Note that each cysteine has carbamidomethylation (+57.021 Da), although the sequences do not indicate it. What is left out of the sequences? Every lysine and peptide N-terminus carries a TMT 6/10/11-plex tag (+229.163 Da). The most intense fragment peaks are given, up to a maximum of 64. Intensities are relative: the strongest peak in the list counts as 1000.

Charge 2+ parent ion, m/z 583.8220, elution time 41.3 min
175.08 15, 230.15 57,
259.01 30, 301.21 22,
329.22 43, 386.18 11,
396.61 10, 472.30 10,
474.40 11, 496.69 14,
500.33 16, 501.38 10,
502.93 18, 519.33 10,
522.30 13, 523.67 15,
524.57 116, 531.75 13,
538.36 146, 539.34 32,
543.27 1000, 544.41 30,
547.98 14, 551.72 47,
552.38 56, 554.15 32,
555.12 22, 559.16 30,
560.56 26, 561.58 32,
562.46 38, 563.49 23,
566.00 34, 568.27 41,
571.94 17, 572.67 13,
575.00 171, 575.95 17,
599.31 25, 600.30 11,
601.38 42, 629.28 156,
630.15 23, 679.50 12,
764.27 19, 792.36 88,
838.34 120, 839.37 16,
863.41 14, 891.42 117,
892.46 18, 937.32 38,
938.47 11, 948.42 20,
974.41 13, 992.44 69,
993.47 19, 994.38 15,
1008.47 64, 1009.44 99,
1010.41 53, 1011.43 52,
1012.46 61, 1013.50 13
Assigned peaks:
ion	m/z
y4	538.36
y7	838.34
b1	329.22
b4	629.28
b5	792.36
b6	891.42
b7	992.44
y2-NH3	259.01
a1	301.21
a4	601.38
p-H2O++	575.00
y4 isotope	539.34
b4 isotope	630.15
y7 isotope	839.37
b6 isotope	892.46
b7 isotope	993.47
Putative peptide: VGNEYVTR [confident]
Modifications: only the fixed ones | Theoretical neutral mass: 1165.6294 Da | Error: +0.0 ppm | Explained intensity: 32% | Cleavages seen: 5 of 7 | Source protein: Myosin, heavy chain 15 (Myh15, E9Q264) | Location: 397-404 | Species: Mus musculus | Measured neutral mass: 1165.629 Da | Order not fixed by the main ion series: G2-E4

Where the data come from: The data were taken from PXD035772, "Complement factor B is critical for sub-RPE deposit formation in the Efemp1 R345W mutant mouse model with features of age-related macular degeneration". The sample comes from Mus musculus. Whole eyes minus lens; reduction, alkylation, ethanol-chloroform precipitation, trypsin digestion, TMT11 labelling, pooled, high-pH reversed-phase fractionation into 12 fractions, SPS-MS3 on Orbitrap Fusion Lumos. Digestion enzyme: trypsin. Peptides were fragmented with CID and the spectra were recorded on Orbitrap Fusion Lumos. Low-resolution MS/MS; allow 0.5 m/z on fragment masses.